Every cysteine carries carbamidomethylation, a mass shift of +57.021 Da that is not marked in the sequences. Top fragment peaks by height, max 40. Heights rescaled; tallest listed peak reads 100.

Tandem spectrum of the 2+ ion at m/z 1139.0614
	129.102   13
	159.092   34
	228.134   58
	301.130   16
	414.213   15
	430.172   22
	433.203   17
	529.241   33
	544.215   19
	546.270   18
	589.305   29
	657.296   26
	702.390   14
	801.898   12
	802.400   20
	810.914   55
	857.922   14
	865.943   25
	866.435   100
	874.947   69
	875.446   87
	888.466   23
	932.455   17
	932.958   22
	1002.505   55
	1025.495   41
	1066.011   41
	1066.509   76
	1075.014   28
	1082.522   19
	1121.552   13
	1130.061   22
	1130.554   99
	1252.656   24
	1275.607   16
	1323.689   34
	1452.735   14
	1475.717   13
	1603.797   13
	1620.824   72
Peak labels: 433.203 is y4; 589.305 is y5; 702.390 is y6; 888.466 is y7; 1002.505 is y8; 1252.656 is y10; 1323.689 is y11; 1452.735 is y12; 1620.824 is y14; 810.914 is y14^2; 874.947 is y15^2; 932.455 is y16^2; 1025.495 is y17^2; 1082.522 is y18^2; 228.134 is b2; 414.213 is b3; 529.241 is b4; 657.296 is b5; 1275.607 is b11; 1066.011 is b18^2; 129.102 is y1-H2O; 1121.552 is y9-H2O; 1603.797 is y14-NH3; 801.898 is y14-H2O^2; 802.400 is y14-NH3^2; 865.943 is y15-H2O^2; 866.435 is y15-NH3^2; 1130.061 is precursor-H2O^2; 1130.554 is precursor-NH3^2; 301.130 is int(NW); 430.172 is int(WDQ); 544.215 is int(NWDQ); 159.092 is W immonium; 875.446 is y15^2 isotope; 932.958 is y16^2 isotope; 1066.509 is b18^2 isotope
Peptide candidates:
1. INWDQPAEAIHNWIRGNDK, very high, 99%
PTMs: none | Monoisotopic mass: 2276.1087 Da | Error: -0.2 ppm | Bonds covered: 14 of 18 | From protein: Cytosolic 10-formyltetrahydrofolate dehydrogenase (ALDH1L1, O75891) | Position in protein: 211-229 | Taxon: Homo sapiens | Precursor neutral mass: 2276.108 Da | Order not fixed by the main ion series: P6-A7, I10-H11, G16-D18

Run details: The biological source of the sample is Homo sapiens. The sample: method: Q Exactive, LC-MS/MS. Digestion: trypsin. For these spectra the fragmentation method was HCD.